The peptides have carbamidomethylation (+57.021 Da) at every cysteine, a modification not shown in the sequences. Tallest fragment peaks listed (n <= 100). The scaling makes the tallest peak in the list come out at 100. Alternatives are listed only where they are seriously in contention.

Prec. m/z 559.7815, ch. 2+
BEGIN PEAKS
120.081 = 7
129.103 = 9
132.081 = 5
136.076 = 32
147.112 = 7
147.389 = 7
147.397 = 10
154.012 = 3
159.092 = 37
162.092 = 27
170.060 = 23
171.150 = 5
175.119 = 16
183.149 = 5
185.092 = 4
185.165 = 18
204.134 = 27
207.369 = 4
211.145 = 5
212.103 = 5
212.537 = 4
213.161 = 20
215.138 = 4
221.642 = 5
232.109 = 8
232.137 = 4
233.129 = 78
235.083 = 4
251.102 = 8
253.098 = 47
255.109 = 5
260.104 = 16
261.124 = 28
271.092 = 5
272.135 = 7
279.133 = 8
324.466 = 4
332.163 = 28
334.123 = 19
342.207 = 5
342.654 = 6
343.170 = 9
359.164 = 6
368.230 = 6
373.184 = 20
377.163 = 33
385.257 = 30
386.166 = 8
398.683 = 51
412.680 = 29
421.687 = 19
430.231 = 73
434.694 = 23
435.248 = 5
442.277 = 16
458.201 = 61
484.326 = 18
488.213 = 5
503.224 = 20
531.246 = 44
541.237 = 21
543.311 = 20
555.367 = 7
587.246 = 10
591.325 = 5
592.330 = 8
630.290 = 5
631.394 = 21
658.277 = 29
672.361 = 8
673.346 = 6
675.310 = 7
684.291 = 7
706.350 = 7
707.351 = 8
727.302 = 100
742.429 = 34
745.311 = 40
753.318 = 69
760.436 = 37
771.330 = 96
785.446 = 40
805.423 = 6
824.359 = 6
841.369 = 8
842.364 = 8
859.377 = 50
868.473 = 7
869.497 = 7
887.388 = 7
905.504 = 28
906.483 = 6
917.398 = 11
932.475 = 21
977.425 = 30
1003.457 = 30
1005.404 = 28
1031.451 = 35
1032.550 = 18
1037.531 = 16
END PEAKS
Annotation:
- 147.112: y1
- 204.134: y2
- 430.231: y4
- 543.311: y5
- 672.361: y6
- 785.446: y7
- 932.475: y8
- 334.123: b2
- 129.103: y1-H2O
- 868.473: y8-CH4SO
- 159.092: Imm-W
Candidate: WM(ox)LELPEGK (high, 90%)
PTMs: oxidation on M2
Elemental formula: C51H79N11O15S
Calculated monoisotopic mass: 1117.5478 Da
Matched intensity: 14%
Backbone bonds with an ion: 7 of 8
Residues whose order the peaks leave open: P6-E7

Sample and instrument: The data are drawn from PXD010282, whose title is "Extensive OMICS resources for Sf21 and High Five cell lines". The study covers Spodoptera frugiperda and Trichoplusia ni. Sample conditions: strain: High Five; material: cells; extract: tryptic peptides, high pH reversed-phase prefractionated; method: MaxQuant Andromeda peak list, HCD FTMS. The peptides result from digestion with trypsin. The software merged each recognised isotope cluster into one peak at charge 1.